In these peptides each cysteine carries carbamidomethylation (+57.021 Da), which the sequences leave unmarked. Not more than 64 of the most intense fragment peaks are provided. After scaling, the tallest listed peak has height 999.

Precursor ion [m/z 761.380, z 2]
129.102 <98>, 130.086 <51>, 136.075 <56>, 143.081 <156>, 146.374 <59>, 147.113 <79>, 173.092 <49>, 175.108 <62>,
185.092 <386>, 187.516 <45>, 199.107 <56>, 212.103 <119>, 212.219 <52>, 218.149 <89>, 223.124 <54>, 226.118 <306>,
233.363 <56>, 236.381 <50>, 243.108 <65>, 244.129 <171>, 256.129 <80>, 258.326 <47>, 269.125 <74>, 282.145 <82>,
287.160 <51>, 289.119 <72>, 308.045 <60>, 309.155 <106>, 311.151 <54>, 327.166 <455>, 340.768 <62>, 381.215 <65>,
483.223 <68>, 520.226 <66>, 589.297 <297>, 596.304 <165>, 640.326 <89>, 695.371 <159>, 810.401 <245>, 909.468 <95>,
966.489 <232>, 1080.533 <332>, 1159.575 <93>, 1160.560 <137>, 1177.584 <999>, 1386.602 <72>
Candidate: AATTPNGVDVNTYAK
Posterior probability: 0.99
Lower-ranked matches: none in contention
Mods: none
Elemental formula: C65H104N18O24
Theoretical neutral mass: 1520.7471 Da
Intensity explained: 74%
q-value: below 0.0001
Protein match: PKD domain containing protein (Fjoh_0603, A5FMD3)
Precursor neutral mass: 1520.745 Da
Fragment matches: 1177.584 is y(11), 327.166 is b(4)-H2O, 1080.533 is y(10), 226.118 is b(3)-H2O, 589.297 is y(11)²⁺, 810.401 is y(7), 966.489 is y(9), 244.129 is b(3), 596.304 is y(5), 695.371 is y(6), 143.081 is b(2), 1160.560 is y(11)-NH3, 212.103 is int. PN, 129.102 is y(1)-H2O, 909.468 is y(8), 1159.575 is y(11)-H2O, 218.149 is y(2), 147.113 is y(1), 269.125 is int. PNG, 483.223 is int. PNGVD, 381.215 is y(3), 136.075 is immonium Y, 199.107 is int. TP, 130.086 is y(1)-NH3, 173.092 is int. AT

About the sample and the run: The sample comes from Flavobacterium johnsoniae UW101. Sample details: strain: UW101; extract: SDS-PAGE gel bands, trypsin digest. For digestion, trypsin was used. These spectra were measured on Orbitrap Fusion Lumos.